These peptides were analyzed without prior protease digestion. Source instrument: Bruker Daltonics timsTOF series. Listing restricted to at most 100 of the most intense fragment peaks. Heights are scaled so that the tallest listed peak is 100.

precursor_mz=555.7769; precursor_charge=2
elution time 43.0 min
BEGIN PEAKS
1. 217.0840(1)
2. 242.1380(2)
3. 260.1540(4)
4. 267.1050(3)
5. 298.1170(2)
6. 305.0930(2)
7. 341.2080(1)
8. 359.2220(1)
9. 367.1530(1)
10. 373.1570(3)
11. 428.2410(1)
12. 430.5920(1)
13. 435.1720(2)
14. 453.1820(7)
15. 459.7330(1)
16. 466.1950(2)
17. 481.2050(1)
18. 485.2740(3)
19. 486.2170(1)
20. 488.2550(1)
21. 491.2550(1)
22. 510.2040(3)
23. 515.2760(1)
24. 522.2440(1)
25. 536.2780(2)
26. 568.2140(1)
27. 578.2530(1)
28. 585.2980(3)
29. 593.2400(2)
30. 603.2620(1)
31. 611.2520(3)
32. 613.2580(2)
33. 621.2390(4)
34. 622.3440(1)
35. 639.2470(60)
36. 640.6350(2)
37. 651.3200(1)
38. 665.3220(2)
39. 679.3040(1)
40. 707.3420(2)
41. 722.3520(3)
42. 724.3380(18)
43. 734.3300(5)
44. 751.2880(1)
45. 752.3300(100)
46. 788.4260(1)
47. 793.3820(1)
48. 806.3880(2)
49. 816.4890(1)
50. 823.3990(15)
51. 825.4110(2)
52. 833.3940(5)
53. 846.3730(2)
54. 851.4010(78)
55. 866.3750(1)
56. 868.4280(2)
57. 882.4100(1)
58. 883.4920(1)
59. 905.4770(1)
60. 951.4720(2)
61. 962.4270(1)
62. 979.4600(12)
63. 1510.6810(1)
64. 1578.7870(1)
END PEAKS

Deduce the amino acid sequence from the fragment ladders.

Precursor m/z 555.7769, charge 2+, neutral mass 1109.539 Da.

b ladder, starting at 1.007 for a proton, read from the N-terminus:
b2 267.1050: +266.0977 = perhaps E + H (order unknown)
b3 453.1820: +186.0770 = W
b4 510.2040: +57.0220 = G
b5 639.2470: +129.0430 = E
b6 752.3300: +113.0830 = L/I
b7 851.4010: +99.0710 = V
b8 979.4600: +128.0590 = Q
Remainder from the last b ion to MH+ minus water: 113.08 = L/I

Partial sequence: <266.0977>WGELVQL. L stands for leucine or isoleucine, which have the same mass.

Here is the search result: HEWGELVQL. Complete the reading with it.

HE weighs 266.102, for the gap of 266.0977.
Calculated mass 1109.551 Da; observed 1109.539 Da.

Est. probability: 99%
Fragment assignments: 260.1540 (y2), 359.2220 (y3), 267.1050 (b2), 453.1820 (b3), 510.2040 (b4), 639.2470 (b5), 752.3300 (b6), 851.4010 (b7), 979.4600 (b8), 435.1720 (b3-H2O), 621.2390 (b5-H2O), 734.3300 (b6-H2O), 833.3940 (b7-H2O), 962.4270 (b8-NH3), 611.2520 (a5), 724.3380 (a6), 823.3990 (a7)